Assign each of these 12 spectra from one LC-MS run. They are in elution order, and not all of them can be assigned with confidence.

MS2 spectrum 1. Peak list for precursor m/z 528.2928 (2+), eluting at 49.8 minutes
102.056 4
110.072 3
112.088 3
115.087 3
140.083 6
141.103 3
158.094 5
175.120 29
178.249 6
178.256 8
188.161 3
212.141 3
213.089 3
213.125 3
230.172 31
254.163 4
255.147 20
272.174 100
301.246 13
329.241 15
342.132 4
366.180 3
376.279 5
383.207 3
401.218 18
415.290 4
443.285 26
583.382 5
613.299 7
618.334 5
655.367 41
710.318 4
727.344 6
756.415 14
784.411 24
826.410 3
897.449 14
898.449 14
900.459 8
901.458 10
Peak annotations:
y(2): 272.174
b(4): 655.367
intact tag: 230.172
y(1): 175.120
b(2): 443.285
b(5): 784.411
y(2)-NH3: 255.147
y(3): 401.218
b(1): 329.241
a(5): 756.415
a(1): 301.246
y(5): 613.299
y(6): 727.344
y(1)-NH3: 158.094
int. PDQ(+0.98): 342.132
y(2)-H2O: 254.163
a(2): 415.290
y(6)-NH3: 710.318
y(3)-H2O: 383.207
R-NH3 immonium: 112.088
int. PD: 213.089
Proposed peptides: {"(+229.16)-VNPDQ(+0.98)PR": "99%"}
Matched intensity: 77% | Protein match: ParB-like partition protein (Dhaf_4953, B8G0K9) | Position in protein: 35-41 | Observed mass: 1054.571 Da

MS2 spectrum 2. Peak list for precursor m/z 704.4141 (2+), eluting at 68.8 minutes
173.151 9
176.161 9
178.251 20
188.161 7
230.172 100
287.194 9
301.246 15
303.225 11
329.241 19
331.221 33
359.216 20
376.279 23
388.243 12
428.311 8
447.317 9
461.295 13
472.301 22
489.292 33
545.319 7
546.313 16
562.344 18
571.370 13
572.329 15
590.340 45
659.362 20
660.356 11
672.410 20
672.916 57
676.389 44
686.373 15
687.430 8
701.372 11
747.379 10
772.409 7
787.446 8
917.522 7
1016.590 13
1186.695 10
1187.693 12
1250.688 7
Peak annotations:
intact tag: 230.172
b(1): 331.221
y(1): 376.279
a(1): 303.225
b(5): 747.379
y(2): 447.317
b(3): 545.319
Proposed peptides: {"(+229.16)-TVDSDTLAK(+229.16)": "80%"}
Observed mass: 1406.814 Da

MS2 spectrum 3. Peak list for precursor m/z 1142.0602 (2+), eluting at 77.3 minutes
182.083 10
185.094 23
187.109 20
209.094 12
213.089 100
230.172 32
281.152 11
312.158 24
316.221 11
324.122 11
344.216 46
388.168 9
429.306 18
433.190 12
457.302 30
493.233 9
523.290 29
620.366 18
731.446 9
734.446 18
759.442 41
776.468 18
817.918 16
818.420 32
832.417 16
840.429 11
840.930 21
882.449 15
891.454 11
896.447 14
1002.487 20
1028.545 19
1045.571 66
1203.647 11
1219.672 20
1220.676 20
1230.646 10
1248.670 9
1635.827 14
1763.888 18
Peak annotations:
b(7): 1045.571
b(1): 344.216
b(4)-NH3: 759.442
intact tag: 230.172
b(2): 457.302
int. PDV: 312.158
b(7)-NH3: 1028.545
a(2): 429.306
b(4): 776.468
b(3): 620.366
a(1): 316.221
y(2): 281.152
y(1): 182.083
b(9)-NH3: 1230.646
y(4): 493.233
Proposed peptides: {"(+229.16)-NIYRPGDTTPTGC(+57.02)QPDVY": "90%"}
Matched intensity: 42% | Protein match: Aldehyde oxidase and xanthine dehydrogenase molybdopterin binding (Dhaf_3146, B8G1B6) | Position in protein: 567-584 | Observed mass: 2282.106 Da

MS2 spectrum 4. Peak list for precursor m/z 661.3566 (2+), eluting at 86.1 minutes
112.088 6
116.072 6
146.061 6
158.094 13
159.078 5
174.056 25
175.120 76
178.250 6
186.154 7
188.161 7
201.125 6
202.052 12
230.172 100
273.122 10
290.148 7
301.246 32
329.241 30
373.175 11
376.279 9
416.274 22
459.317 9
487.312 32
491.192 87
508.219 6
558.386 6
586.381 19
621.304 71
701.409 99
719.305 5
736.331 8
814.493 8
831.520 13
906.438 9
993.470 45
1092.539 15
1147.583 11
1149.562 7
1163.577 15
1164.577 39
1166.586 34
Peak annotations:
intact tag: 230.172
b(5): 701.409
y(3)-NH3: 491.192
y(1): 175.120
y(4): 621.304
y(8): 993.470
b(3): 487.312
a(1): 301.246
b(1): 329.241
b(2): 416.274
b(4): 586.381
y(1)-NH3: 158.094
int. SAVD: 373.175
b(8): 1147.583
y(2)-NH3: 273.122
y(7): 906.438
a(3): 459.317
y(5): 736.331
b(6): 814.493
y(2): 290.148
a(4): 558.386
y(3): 508.219
R-NH3 immonium: 112.088
y(5)-NH3: 719.305
int. SA: 159.078
Proposed peptides: {"(+229.16)-VSAVDIW(+31.99)DR": "90%"}
Matched intensity: 78% | Protein match: Uncharacterized protein (Dhaf_0247, B8G0P6) | Position in protein: 381-389 | Observed mass: 1320.699 Da

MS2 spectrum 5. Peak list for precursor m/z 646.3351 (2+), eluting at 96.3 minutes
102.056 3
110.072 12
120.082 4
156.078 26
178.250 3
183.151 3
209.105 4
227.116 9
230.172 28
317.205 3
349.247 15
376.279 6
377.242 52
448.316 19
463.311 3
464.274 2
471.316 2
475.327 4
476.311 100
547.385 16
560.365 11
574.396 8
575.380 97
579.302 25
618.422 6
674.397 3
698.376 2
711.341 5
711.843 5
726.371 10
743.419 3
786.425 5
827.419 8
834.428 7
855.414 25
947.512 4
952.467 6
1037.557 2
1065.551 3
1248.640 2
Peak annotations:
intact tag: 230.172
y(1): 156.078
b(5): 855.414
b(3): 579.302
H immonium: 110.072
b(4): 726.371
y(2): 227.116
a(5): 827.419
b(6): 952.467
y(2)-H2O: 209.105
F immonium: 120.082
b(7): 1065.551
b(1): 317.205
E immonium: 102.056
b(2): 464.274
a(4): 698.376
a(7): 1037.557
Proposed peptides: {"(+229.16)-SFDFEPLAH": "99%"}
Matched intensity: 31% | Protein match: Serine--tRNA ligase (serS, B8FXX3) | Position in protein: 131-139 | Observed mass: 1290.656 Da

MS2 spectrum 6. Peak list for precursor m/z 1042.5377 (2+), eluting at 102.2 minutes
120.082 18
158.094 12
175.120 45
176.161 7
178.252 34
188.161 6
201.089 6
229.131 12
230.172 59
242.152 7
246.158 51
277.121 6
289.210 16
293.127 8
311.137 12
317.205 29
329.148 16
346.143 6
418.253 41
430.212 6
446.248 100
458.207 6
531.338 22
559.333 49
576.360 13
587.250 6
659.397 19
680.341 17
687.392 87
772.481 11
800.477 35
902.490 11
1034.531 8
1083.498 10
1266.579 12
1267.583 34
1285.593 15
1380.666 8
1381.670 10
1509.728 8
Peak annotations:
b(2): 446.248
b(4): 687.392
intact tag: 230.172
y(2): 246.158
b(3): 559.333
y(1): 175.120
a(2): 418.253
b(5): 800.477
b(1): 317.205
a(3): 531.338
a(4): 659.397
F immonium: 120.082
y(6): 680.341
a(1): 289.210
int. P(+15.99)SQ: 329.148
y(2)-NH3: 229.131
int. P(+15.99)SQ-H2O: 311.137
y(11)-H2O: 1266.579
y(1)-NH3: 158.094
a(5): 772.481
int. IQ: 242.152
int. P(+15.99)S: 201.089
int. FE: 277.121
Proposed peptides: {"(+229.16)-SEIQLP(+15.99)SQFESFAEAR": "55%"}
Observed mass: 2083.061 Da

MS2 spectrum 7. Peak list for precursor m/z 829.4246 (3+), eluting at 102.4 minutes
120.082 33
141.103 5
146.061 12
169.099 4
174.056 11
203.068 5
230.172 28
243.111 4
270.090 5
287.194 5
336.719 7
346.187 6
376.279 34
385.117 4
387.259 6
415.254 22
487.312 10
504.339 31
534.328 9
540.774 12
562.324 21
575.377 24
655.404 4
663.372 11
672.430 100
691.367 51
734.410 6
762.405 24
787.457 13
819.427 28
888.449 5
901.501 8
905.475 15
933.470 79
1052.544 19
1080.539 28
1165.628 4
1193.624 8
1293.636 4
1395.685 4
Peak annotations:
y(4): 672.430
b(7): 933.470
b(4): 691.367
y(1): 376.279
F immonium: 120.082
y(2): 504.339
b(6): 819.427
intact tag: 230.172
b(8): 1080.539
y(3): 575.377
b(5): 762.405
b(2): 415.254
b(3): 562.324
a(8): 1052.544
a(7): 905.475
y(5): 787.457
a(4): 663.372
y(2)-NH3: 487.312
a(3): 534.328
y(6): 901.501
b(9): 1193.624
y(4)++: 336.719
a(2): 387.259
a(5): 734.410
int. PA-CO: 141.103
b(1): 287.194
int. SD: 203.068
b(11): 1395.685
int. PA: 169.099
y(4)-NH3: 655.404
y(9): 1293.636
a(9): 1165.628
int. AGN: 243.111
Proposed peptides: {"(+229.16)-GQFEAGNFLSDW(+3.99)NDPAQK(+229.16)": "90%"}
Matched intensity: 92% | Protein match: Hydrogenase (NiFe) small subunit HydA (Dhaf_2743, B8FWF7) | Position in protein: 237-254 | Observed mass: 2485.252 Da

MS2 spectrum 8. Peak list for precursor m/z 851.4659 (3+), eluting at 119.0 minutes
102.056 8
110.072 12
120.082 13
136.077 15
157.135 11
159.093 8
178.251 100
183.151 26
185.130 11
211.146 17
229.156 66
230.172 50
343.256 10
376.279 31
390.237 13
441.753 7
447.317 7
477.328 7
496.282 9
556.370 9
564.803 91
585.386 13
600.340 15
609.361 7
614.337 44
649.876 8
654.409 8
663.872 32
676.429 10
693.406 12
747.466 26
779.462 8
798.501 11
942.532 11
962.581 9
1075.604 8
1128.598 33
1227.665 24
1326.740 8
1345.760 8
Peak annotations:
b(8)++: 564.803
y(2): 229.156
intact tag: 230.172
b(9)++: 614.337
b(8): 1128.598
b(10)++: 663.872
b(9): 1227.665
y(2)-H2O: 211.146
Y immonium: 136.077
b(3): 585.386
b(5)++: 390.237
H immonium: 110.072
b(6): 942.532
b(1): 343.256
E immonium: 102.056
b(5): 779.462
b(10): 1326.740
Proposed peptides: {"(+229.16)-LIEHGYADVVLC(+57.02)GGTEAPIVPL": "90%"}
Matched intensity: 56% | Protein match: 3-oxoacyl-[acyl-carrier-protein] synthase 2 (Dhaf_3814, B8FRS0) | Position in protein: 177-198 | Observed mass: 2551.376 Da

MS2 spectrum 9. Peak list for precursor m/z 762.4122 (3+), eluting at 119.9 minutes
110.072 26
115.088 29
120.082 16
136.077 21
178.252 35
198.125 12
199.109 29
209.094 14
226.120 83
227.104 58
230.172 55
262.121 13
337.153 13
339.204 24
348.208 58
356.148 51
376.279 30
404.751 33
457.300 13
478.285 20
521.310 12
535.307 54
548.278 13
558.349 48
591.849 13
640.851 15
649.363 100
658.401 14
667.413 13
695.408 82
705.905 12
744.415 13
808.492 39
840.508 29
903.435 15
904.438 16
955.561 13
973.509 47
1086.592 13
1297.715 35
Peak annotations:
b(9)++: 649.363
int. PQ: 226.120
b(4): 695.408
b(4)++: 348.208
int. PE: 227.104
intact tag: 230.172
b(7)++: 535.307
int. PEE: 356.148
b(3): 558.349
b(5): 808.492
b(9): 1297.715
b(5)++: 404.751
int. PE-CO: 199.109
H immonium: 110.072
b(4)-H2O++: 339.204
Y immonium: 136.077
b(6)++: 478.285
F immonium: 120.082
b(9)-NH3++: 640.851
int. PE-H2O: 209.094
b(8)++: 591.849
int. FN: 262.121
b(2): 457.300
a(4): 667.413
b(6): 955.561
b(10)++: 705.905
int. PQ-CO: 198.125
Proposed peptides: {"(+229.16)-NITHIFNLDIPEEPQLY": "99%"}
Matched intensity: 77% | Protein match: DEAD/DEAH box helicase domain protein (Dhaf_2927, B8FYM7) | Position in protein: 316-332 | Observed mass: 2284.215 Da

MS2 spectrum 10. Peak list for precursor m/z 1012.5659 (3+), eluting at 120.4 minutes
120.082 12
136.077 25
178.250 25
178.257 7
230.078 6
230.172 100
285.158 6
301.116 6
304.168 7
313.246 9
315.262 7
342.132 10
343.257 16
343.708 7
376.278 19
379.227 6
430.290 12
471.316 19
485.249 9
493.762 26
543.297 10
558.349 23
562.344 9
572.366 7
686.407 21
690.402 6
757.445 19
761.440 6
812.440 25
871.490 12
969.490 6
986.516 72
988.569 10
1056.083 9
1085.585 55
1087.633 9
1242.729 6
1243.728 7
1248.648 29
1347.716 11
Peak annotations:
intact tag: 230.172
b(7): 986.516
b(8): 1085.585
b(9): 1248.648
Y immonium: 136.077
b(3): 558.349
b(4): 686.407
y(1): 376.278
b(5): 757.445
F immonium: 120.082
b(6): 871.490
b(2): 430.290
b(10): 1347.716
y(7): 988.569
y(8): 1087.633
y(10): 1243.728
int. VFG: 304.168
y(3): 572.366
int. AND: 301.116
int. ND: 230.078
int. QGV: 285.158
b(7)-NH3: 969.490
Proposed peptides: {"(+229.16)-SLQQANDVYVFGLQGVVSDTLVN(-17.03)K(+229.16)": "70%"}
Observed mass: 3034.676 Da

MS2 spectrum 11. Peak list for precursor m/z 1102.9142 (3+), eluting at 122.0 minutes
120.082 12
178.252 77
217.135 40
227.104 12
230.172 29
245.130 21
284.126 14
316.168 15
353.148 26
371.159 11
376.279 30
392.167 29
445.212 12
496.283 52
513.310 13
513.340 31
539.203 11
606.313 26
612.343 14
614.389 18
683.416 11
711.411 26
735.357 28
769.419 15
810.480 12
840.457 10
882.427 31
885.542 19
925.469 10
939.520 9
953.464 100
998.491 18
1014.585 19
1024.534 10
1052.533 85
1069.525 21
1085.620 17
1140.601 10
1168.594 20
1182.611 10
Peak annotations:
b(6): 953.464
b(7): 1052.533
int. PF-CO: 217.135
y(2): 513.340
b(5): 882.427
y(1): 376.279
intact tag: 230.172
b(4): 735.357
b(3): 606.313
int. PF: 245.130
y(7): 1014.585
y(6): 885.542
y(3): 614.389
y(8): 1085.620
int. PFA: 316.168
int. PEG: 284.126
F immonium: 120.082
int. PE: 227.104
int. PFAE: 445.212
int. PEGS: 371.159
a(7): 1024.534
a(6): 925.469
Proposed peptides: {"(+229.16)-W(+3.99)ADEFAVPEGSIPFAEELAEGTLTHK(+229.16)": "40%"}
Observed mass: 3305.721 Da

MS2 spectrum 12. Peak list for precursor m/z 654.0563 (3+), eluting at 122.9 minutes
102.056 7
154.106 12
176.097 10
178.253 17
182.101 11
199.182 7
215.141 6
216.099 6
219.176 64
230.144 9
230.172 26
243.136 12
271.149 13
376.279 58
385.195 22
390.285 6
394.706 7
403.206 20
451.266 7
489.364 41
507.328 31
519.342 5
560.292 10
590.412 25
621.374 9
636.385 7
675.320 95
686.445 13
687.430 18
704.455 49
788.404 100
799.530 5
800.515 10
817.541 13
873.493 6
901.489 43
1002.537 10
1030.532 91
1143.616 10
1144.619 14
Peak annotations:
b(5): 788.404
b(4): 675.320
b(7): 1030.532
y(1): 376.279
y(4): 704.455
b(6): 901.489
y(2): 489.364
intact tag: 230.172
y(3): 590.412
y(4)-NH3: 687.430
y(5): 817.541
y(4)-H2O: 686.445
int. LE: 243.136
b(3): 560.292
a(7): 1002.537
y(5)-NH3: 800.515
b(8): 1143.616
E immonium: 102.056
a(6): 873.493
int. TL: 215.141
int. NT: 216.099
y(5)-H2O: 799.530
Proposed peptides: {"(+229.16)-SNEDLLEIINTLK(+229.16)": "99%"}
Matched intensity: 71% | Protein match: DUF881 domain-containing protein (Dhaf_0148, B8FZD3) | Position in protein: 122-134 | Observed mass: 1959.147 Da

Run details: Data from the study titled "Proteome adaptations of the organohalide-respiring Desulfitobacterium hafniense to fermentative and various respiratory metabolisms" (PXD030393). The material is from Desulfitobacterium hafniense DCB-2. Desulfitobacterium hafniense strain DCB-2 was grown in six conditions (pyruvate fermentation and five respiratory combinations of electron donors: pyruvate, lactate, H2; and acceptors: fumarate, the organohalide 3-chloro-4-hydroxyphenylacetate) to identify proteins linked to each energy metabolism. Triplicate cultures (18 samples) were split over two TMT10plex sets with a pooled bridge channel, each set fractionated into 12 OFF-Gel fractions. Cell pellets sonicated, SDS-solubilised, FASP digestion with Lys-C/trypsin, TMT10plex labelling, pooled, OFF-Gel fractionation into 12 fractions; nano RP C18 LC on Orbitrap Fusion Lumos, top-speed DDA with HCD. Digested with trypsin. Measured on Orbitrap Fusion Lumos (HCD).